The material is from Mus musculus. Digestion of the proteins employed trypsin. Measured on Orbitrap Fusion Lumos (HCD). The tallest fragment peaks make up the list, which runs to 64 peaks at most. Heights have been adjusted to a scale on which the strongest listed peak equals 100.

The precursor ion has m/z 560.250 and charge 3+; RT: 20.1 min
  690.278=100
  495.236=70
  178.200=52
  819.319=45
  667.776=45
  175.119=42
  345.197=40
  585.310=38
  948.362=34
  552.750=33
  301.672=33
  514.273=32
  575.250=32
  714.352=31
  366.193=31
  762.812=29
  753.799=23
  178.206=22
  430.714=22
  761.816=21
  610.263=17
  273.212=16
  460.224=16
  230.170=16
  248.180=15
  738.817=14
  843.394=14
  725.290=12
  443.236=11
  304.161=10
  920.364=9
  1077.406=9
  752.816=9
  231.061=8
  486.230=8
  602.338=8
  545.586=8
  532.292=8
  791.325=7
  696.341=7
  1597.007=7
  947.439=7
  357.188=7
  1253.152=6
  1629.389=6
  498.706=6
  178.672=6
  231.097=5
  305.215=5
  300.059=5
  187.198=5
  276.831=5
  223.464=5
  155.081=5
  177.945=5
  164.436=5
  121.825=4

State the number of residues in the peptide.
It contains 12 residues.

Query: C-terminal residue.
It is arginine (R).

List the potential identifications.
(+229.16)-N(+0.98)DDDEEEAARER [secure]

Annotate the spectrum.
* 175.119 = y1
* 230.170 = intact tag
* 231.061 = int. DD
* 301.672 = y5++
* 304.161 = y2
* 345.197 = b1
* 357.188 = y6-H2O++
* 366.193 = y6++
* 430.714 = y7++
* 443.236 = y3-NH3
* 460.224 = b2
* 486.230 = y8-H2O++
* 495.236 = y8++
* 514.273 = y4-NH3
* 552.750 = y9++
* 575.250 = b3
* 585.310 = y5-NH3
* 602.338 = y5
* 610.263 = y10++
* 667.776 = y11++
* 690.278 = b4
* 714.352 = y6-NH3
* 752.816 = b11++
* 791.325 = a5
* 819.319 = b5
* 843.394 = y7-NH3
* 920.364 = a6
* 948.362 = b6
* 1077.406 = b7

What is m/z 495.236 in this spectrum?
m/z: 495.236 | Ion: y8++ | Description: the last 8 residues (EEEAARER), charge 2+